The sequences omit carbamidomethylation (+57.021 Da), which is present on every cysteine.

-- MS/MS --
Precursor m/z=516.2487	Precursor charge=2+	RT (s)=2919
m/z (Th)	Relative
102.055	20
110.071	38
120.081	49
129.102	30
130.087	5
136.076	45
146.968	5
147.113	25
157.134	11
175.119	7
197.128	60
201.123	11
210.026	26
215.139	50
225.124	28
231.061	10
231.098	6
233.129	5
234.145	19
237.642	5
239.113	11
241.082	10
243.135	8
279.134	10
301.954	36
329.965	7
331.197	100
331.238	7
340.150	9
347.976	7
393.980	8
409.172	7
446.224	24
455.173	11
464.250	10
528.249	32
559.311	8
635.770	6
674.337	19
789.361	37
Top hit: ELDDLDPSK
Reliability: high, 99%
Modified residues: none | Chemical formula: C43H70N10O19 | Monoisotopic mass: 1030.4819 Da | Share of listed intensity explained: 49% | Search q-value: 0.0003 | Observed mass: 1030.483 Da
Fragment matches:
  147.113 y1 +K
  234.145 y2 +S
  331.197 y3 +P
  446.224 y4 +D
  559.311 y5 +L
  674.337 y6 +D
  789.361 y7 +D
  243.135 b2 +EL
  129.102 y1-H2O
  130.087 y1-NH3
  225.124 b2-H2O
  340.150 b3-H2O
  455.173 b4-H2O
  102.055 a1
  215.139 a2
  231.061 int DD

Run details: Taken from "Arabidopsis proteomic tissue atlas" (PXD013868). Origin (species): Arabidopsis thaliana. The sample: strain: Columbia-0; genotype: wild type. The protease here was trypsin. Spectra from Q Exactive HF, fragmentation method HCD.